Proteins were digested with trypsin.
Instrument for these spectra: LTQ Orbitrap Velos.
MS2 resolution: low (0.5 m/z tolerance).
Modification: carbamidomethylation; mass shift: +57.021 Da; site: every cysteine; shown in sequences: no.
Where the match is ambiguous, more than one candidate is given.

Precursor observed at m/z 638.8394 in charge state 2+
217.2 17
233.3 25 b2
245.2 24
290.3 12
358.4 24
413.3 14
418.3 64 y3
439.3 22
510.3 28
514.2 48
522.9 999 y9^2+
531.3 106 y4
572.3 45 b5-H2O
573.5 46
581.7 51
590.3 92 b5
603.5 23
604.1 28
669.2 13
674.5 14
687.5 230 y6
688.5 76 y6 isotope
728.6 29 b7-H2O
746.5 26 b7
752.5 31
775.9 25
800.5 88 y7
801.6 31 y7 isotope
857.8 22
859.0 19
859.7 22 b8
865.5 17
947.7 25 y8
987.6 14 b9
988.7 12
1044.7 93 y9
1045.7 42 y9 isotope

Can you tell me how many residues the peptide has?
11 residues in total.

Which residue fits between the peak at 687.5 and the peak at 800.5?
The distance between the peaks is 113.0, which fits the residue mass of leucine or isoleucine (L/I), 113.1.

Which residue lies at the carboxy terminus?
R, arginine.

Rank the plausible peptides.
MTPFLGVLQDR, probability 0.99

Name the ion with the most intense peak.
For m/z 522.9, the assignment is y9^2+: the last 9 residues (PFLGVLQDR), charge 2+.

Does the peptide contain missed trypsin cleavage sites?
The peptide contains none.